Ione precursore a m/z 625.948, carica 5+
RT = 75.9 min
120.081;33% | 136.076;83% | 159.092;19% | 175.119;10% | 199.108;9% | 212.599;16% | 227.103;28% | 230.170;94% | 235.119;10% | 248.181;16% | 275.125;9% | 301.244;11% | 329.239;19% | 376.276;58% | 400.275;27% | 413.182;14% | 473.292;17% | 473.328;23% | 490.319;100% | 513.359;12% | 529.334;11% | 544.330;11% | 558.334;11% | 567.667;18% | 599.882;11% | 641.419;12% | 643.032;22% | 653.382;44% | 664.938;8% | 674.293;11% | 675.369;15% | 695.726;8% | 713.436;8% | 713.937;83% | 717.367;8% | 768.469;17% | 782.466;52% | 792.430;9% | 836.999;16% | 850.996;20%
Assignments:
mz,ion
376.276,y1 +K(tmt)
490.319,y2 +N
653.382,y3 +Y
329.239,b1 +(tmt)-V
400.275,b2 +A
513.359,b3 +L
641.419,b4 +Q
599.882,b7 2+ +AEK(tmt)
713.937,b9 2+ +LD
782.466,b10 2+ +H
850.996,b11 2+ +H
567.667,b11 3+
643.032,b13 3+ +PE
473.292,y2-NH3
301.244,a1
199.108,PE-CO internal
227.103,PE internal
235.119,HP internal
275.125,HH internal
413.182,PEW internal
674.293,PEWFN internal
120.081,immonium F
136.076,immonium Y
159.092,immonium W
230.170,whole tag
Peptide: (tmt)-VALQAEK(tmt)LDHHPEWFNVYNK(tmt)
Conf.: very high
Modified residues: a TMT 6/10/11-plex tag on the N-terminus, a TMT 6/10/11-plex tag on K7 and a TMT 6/10/11-plex tag on K20 | Molecular formula: C137[13C]12H224N33[15N]3O37 | Theoretical neutral mass: 3124.7067 Da | Backbone bonds with an ion: 12 of 19 | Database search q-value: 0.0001 | Taxon: Mus musculus | Measured neutral mass: 3124.704 Da | Order taken from the database: A5-K7, L8-D9, P12-E13, W14-V17

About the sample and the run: Sample organism: Mus musculus. Conditions of this sample: material: liver. The enzyme used for digestion was trypsin. Acquired on Q Exactive HF.